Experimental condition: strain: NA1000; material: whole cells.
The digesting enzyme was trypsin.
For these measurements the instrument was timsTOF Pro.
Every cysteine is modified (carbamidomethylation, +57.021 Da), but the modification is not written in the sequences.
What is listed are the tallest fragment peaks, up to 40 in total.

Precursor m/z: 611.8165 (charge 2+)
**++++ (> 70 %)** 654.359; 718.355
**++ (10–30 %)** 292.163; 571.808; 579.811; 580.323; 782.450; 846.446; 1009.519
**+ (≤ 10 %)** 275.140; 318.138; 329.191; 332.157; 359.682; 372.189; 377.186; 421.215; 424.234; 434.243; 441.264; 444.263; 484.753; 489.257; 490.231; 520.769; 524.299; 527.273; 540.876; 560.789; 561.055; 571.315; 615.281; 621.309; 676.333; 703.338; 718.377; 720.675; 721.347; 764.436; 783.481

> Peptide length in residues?
10 residues.

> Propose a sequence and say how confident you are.
1. NVYKPAEM(+15.99)VR [almost certain]

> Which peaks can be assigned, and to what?
- y6²⁺, 359.682
- b3, 377.186
- y3, 421.215
- y5, 621.309
- y6-CH4SO, 654.359
- y6, 718.355
- y7-CH4SO, 782.450
- y7, 846.446
- y8, 1009.519

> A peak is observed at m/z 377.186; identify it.
m/z 377.186 is b3: the first 3 residues (NVY), charge 1+.

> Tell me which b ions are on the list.
b3.